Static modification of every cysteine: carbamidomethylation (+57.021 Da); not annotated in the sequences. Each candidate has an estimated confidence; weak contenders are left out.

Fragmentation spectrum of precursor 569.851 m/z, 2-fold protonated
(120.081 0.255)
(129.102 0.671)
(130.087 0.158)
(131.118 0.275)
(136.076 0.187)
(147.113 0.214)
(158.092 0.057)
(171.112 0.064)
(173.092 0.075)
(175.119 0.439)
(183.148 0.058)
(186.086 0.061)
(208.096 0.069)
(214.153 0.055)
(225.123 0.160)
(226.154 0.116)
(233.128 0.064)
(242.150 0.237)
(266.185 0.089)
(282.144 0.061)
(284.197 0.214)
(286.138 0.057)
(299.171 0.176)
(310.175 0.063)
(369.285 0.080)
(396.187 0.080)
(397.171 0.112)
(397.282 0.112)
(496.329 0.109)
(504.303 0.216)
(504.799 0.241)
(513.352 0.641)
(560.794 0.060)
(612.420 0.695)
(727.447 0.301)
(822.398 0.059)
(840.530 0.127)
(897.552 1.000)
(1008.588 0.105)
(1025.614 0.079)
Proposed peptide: IQGLDVPKLR
Match probability: 0.99
Mods: none
Chemical formula: C51H91N15O14
Theoretical neutral mass: 1137.6870 Da
Explained intensity: 63%
Precursor neutral mass: 1137.687 Da
Peaks accounted for:
- y1 +R, 175.119
- y4 +PKL, 513.352
- y5 +V, 612.420
- y6 +D, 727.447
- y7 +L, 840.530
- y8 +G, 897.552
- y9 +Q, 1025.614
- b2 +IQ, 242.150
- b3 +G, 299.171
- y1-NH3, 158.092
- y4-NH3, 496.329
- y9-NH3, 1008.588
- y9-H2O++, 504.303
- y9-NH3++, 504.799
- b2-NH3, 225.123
- b3-NH3, 282.144
- a2, 214.153
- internal GL, 171.112
- internal QG, 186.086
- internal PK, 226.154
- internal GLD, 286.138

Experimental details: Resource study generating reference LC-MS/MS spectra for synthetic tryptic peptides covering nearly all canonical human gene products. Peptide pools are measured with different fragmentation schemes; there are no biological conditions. Sample details: run type: standard. Precursor fragmentation: HCD. Material: synthetic peptides.